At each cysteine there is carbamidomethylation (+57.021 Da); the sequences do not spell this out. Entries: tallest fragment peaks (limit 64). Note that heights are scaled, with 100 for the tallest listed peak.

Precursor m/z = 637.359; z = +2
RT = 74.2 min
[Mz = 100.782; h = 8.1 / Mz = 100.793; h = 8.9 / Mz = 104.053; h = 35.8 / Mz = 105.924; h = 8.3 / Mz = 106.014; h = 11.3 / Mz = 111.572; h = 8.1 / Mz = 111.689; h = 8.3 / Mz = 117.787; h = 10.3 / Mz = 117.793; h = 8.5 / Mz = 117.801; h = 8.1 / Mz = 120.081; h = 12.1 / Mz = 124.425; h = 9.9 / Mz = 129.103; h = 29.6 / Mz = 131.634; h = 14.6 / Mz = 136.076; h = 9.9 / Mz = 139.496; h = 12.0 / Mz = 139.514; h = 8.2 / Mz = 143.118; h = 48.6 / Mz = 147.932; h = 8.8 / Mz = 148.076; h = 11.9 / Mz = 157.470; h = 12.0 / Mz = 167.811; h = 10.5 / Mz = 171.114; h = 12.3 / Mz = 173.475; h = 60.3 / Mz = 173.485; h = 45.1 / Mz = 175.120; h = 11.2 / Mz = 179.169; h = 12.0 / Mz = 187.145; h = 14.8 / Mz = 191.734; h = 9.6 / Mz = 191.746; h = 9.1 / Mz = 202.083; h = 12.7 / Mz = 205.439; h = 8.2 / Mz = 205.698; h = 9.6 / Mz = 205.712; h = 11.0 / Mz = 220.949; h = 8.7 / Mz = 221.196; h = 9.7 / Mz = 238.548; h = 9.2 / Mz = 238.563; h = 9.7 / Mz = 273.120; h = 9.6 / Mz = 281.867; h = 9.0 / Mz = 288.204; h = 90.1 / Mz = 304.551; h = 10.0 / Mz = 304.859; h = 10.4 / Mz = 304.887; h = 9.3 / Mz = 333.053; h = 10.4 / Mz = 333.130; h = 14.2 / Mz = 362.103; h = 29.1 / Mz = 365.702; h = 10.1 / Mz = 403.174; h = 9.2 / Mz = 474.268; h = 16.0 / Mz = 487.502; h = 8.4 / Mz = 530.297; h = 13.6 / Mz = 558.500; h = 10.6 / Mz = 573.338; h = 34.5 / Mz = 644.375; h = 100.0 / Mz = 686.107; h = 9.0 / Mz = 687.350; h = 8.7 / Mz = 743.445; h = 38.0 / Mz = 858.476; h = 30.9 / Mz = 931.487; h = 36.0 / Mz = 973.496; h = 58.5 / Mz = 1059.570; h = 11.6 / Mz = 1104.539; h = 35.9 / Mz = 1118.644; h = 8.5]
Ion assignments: 175.12: y1, 288.20: y2, 931.49: y8, 530.30: y9++, 187.15: a2
First choice: TLKDAINETLR
Confidence: 0.90
Other candidates: none in contention
Modifications: none
Molecular formula: C54H96N16O19
Calculated mass: 1272.7038 Da
Share of listed intensity explained: 14%
From protein: Tryptophan synthase beta chain (trpB-2, Q72EU8)
Position in protein: 162-172
Species: Nitratidesulfovibrio vulgaris
Probable second peptide in the scan: GLMDDVAVADIR, charge 2, m/z 637.82; its peaks: 171.11: b2, 474.27: y4, 573.34: y5, 644.38: y6, 743.45: y7, 858.48: y8, 973.50: y9, 1104.54: y10

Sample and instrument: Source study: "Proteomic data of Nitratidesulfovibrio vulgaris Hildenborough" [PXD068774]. The biological material was derived from Nitratidesulfovibrio vulgaris str. Hildenborough. Enzymatic digestion was performed using trypsin. Recorded with HCD fragmentation (instrument: Orbitrap Fusion).